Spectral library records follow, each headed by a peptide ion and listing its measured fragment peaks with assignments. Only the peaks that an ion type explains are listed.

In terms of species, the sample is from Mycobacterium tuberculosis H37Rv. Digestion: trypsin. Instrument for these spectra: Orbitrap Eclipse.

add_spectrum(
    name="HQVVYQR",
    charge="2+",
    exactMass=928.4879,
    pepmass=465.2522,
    data={110.071: (85, "imm H"), 175.119: (23, "y1"), 249.098: (28, "b2-NH3"), 266.125: (29, "b2"), 347.184: (9, "b3-H2O"), 365.193: (7, "b3"), 449.213: (9, "y3-NH3"), 565.310: (33, "y4"), 664.379: (100, "y5"), 775.412: (14, "y6-NH3"), 792.436: (88, "y6")}
)
Conf.: 99%

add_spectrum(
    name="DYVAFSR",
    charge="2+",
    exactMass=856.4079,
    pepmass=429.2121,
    data={120.081: (6, "imm F"), 136.076: (14, "imm Y"), 143.118: (2, "int. VA-CO"), 158.093: (4, "y1-NH3"), 171.113: (2, "int. VA"), 175.120: (15, "y1"), 191.119: (3, "int. AF-CO"), 219.114: (2, "int. AF"), 235.109: (1, "int. FS"), 245.126: (10, "y2-NH3"), 251.104: (100, "a2"), 261.088: (2, "b2-H2O"), 262.152: (4, "y2"), 279.099: (17, "b2"), 378.167: (2, "b3"), 392.195: (5, "y3-NH3"), 409.221: (16, "y3"), 462.248: (2, "y4-H2O"), 463.234: (3, "y4-NH3"), 480.259: (64, "y4"), 561.316: (2, "y5-H2O"), 562.304: (3, "y5-NH3"), 579.327: (60, "y5")}
)
Conf.: 99%

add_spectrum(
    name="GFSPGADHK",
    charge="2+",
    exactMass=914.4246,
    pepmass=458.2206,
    data={110.071: (27, "imm H"), 120.081: (49, "imm F"), 129.102: (21, "y1-H2O"), 130.086: (20, "y1-NH3"), 147.113: (17, "y1"), 177.102: (100, "a2"), 205.097: (25, "b2"), 266.161: (14, "y2-H2O"), 284.172: (39, "y2"), 292.130: (11, "b3"), 303.654: (24, "y6-H2O 2+"), 312.660: (47, "y6 2+"), 341.147: (14, "int. PGAD"), 347.172: (12, "y7-H2O 2+"), 356.176: (17, "y7 2+"), 399.202: (8, "y3"), 478.208: (14, "int. PGADH"), 509.250: (13, "y5-H2O"), 527.261: (29, "y5"), 624.311: (58, "y6"), 693.336: (10, "y7-H2O"), 711.348: (31, "y7")}
)
Conf.: 99%